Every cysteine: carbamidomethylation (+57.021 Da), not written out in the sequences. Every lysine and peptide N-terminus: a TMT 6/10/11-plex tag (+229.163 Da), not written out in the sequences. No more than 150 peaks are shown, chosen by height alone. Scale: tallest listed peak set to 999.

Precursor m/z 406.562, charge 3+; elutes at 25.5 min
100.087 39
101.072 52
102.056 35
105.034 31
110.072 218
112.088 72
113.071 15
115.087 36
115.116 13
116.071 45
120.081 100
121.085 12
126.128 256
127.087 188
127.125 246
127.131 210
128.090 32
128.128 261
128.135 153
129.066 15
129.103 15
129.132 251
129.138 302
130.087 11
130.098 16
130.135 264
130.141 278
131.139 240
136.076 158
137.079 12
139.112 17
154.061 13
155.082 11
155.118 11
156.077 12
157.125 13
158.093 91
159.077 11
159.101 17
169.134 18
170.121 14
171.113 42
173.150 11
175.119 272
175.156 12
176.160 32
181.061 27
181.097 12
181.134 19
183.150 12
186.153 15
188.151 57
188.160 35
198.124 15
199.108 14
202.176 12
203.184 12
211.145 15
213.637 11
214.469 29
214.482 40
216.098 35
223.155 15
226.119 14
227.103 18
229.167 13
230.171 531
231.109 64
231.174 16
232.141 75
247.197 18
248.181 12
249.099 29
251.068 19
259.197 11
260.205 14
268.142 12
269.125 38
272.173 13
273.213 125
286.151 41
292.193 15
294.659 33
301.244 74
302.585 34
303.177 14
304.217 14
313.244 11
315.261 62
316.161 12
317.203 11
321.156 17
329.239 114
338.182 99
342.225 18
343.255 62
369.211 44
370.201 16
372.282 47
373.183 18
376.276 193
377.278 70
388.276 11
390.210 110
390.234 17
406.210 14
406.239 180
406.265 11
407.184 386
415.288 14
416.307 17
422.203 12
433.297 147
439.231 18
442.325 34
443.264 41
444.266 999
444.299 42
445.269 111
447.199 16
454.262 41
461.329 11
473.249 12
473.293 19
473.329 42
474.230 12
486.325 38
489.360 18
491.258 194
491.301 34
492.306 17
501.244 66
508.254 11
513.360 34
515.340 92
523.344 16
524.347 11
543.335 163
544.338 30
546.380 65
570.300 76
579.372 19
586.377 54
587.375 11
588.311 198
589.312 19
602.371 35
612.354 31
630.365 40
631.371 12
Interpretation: VDVSPTSQR (0.99)
Mods: only the fixed ones | Formula: C48[13C]4H89N14[15N]O18 | Matched intensity: 59% | Bonds covered: 8 of 8 | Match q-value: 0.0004 | Protein's organism: Mus musculus | Precursor neutral mass: 1216.664 Da
Marked peaks:
mz,ion
101.07,imm(Q)
112.09,imm(R-NH3)
126.13,tag reporter
127.13,tag reporter
127.13,tag reporter
128.13,tag reporter
128.14,tag reporter
129.13,tag reporter
129.14,tag reporter
130.14,tag reporter
130.14,tag reporter
131.14,tag reporter
158.09,y1-NH3
171.11,int PT-CO
175.12,y1
181.10,int PT-H2O
199.11,int PT
216.10,int SQ
230.17,cleaved tag
231.17,cleaved tag iso1
286.15,y2-NH3
294.66,y5^2+
301.24,a1
303.18,y2
329.24,b1
373.18,y3-NH3
390.21,y3
444.27,b2
445.27,b2 iso1
473.25,y4-H2O
474.23,y4-NH3
491.26,y4
515.34,a3
543.34,b3
544.34,b3 iso1
570.30,y5-H2O
588.31,y5
589.31,y5 iso1
602.37,a4
612.35,b4-H2O
630.37,b4
631.37,b4 iso1

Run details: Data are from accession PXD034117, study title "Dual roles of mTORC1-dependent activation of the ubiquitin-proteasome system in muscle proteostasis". The sample was prepared from Mus musculus. Conditions of this sample: material: skeletal muscle. Proteins were subjected to digestion with trypsin. These spectra were measured on Q Exactive HF.